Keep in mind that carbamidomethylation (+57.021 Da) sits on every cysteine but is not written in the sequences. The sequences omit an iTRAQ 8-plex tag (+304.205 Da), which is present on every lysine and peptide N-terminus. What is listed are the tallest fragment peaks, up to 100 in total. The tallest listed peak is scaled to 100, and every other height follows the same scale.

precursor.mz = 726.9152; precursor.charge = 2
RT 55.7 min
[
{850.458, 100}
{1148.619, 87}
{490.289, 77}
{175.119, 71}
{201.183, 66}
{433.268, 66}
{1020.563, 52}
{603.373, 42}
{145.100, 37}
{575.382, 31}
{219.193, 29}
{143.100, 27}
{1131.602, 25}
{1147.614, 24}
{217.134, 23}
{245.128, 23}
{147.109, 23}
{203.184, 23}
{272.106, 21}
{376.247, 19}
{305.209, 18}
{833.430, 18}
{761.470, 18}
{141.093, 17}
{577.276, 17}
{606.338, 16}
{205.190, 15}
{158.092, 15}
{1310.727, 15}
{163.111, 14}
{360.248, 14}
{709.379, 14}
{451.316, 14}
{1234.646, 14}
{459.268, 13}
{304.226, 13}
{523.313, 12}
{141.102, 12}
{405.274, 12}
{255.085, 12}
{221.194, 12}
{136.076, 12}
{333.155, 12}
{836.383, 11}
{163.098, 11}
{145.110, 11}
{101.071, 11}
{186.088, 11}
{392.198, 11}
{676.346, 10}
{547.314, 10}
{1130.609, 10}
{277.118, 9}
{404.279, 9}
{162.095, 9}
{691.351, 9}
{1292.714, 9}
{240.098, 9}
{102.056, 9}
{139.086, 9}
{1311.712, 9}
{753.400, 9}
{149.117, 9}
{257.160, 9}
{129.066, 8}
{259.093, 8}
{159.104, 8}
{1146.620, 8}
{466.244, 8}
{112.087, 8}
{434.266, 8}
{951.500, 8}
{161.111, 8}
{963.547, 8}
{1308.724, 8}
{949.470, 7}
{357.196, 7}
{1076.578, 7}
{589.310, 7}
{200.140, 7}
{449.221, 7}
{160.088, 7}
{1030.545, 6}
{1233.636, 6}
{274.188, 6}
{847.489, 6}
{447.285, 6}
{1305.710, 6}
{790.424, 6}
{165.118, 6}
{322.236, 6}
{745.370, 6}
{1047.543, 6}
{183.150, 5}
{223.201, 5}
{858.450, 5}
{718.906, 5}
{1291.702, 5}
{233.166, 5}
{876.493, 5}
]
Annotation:
175.119 y_1
274.188 y_2
459.268 y_4
606.338 y_5
753.400 y_6
850.458 y_7
963.547 y_8
1020.563 y_9
433.268 b_1
490.289 b_2
603.373 b_3
847.489 b_5
158.092 y_1-NH3
257.160 y_2-NH3
589.310 y_5-NH3
833.430 y_7-NH3
405.274 a_1
575.382 a_3
333.155 int FGQ
392.198 int PFF
449.221 int PFFG
577.276 int PFFGQ
676.346 int PFFGQV
101.071 imm(Q)
112.087 imm(R-NH3)
What it could be:
1. QGIPFFGQVR (99%)
Modified residues: only the fixed ones; Formula: C61[13C]7H105N18[15N]O16; Monoisotopic mass: 1451.8192 Da; Mass error: -2.3 ppm; Intensity explained: 39%; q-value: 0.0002

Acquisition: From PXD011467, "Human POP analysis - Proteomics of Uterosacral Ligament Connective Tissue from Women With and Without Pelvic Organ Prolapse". Species sampled: Homo sapiens. Sample conditions: material: uterosacral ligament connective tissue. Cleaved with trypsin. Spectra were acquired on Q Exactive.